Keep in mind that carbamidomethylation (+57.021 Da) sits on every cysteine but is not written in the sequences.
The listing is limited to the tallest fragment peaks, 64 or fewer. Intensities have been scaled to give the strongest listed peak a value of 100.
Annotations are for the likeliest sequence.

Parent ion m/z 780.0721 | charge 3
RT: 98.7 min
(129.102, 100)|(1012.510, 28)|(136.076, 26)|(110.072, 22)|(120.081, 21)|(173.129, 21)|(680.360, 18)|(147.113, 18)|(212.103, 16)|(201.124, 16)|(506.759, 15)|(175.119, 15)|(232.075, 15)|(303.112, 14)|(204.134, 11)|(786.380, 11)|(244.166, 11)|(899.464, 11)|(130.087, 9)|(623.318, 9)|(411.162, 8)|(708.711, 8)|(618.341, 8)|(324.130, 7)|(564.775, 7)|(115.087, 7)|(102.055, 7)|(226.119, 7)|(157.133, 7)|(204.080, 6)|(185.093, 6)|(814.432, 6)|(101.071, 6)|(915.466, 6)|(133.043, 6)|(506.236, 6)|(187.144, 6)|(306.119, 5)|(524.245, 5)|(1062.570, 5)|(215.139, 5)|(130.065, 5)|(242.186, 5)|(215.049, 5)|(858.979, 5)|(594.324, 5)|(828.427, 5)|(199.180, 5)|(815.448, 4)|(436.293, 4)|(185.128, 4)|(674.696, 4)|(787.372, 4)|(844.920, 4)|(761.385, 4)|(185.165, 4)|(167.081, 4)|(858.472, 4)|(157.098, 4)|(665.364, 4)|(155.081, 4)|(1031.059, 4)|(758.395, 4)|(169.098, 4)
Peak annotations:
m/z 147.11: y1 +K
m/z 204.13: y2 +G
m/z 594.32: y6
m/z 665.36: y7 +A
m/z 828.43: y8 +Y
m/z 915.47: y9 +S
m/z 1012.51: y10 +P
m/z 506.76: y10(2+)
m/z 858.47: y16(2+)
m/z 680.36: y19(3+) +GEH
m/z 129.10: y1-H2O
m/z 130.09: y1-NH3
m/z 618.34: y12-H2O(2+)
m/z 306.12: int GEH-H2O
m/z 324.13: int GEH
m/z 411.16: int GEHS
m/z 102.06: immonium E
m/z 110.07: immonium H
m/z 120.08: immonium F
m/z 136.08: immonium Y
m/z 858.98: y16(2+) M+1
Top candidate: [Acetyl]-EKGEHSIVYLKPSYAFGSVGK - probable
Mods: acetylation on the N-terminus
Precursor error: -2.6 ppm
Cleavages seen: 9 of 20
Source protein: Peptidyl-prolyl cis-trans isomerase FKBP4 (FKBP4, Q02790)
Position in protein: 212-232
Precursor neutral mass: 2337.194 Da
Order not fixed by the main ion series: E1-K2, G3-H5, S6-K11, F16-V19

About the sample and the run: Taxonomy: Homo sapiens. The sample: strain: primary erythroid progenitor (CFU-E) cells; material: whole cell lysate; clinical group: healthy donor; treatment: unstimulated, growth factor deprived; method: label-free LC-MS/MS, Q Exactive. Fragmentation | HCD.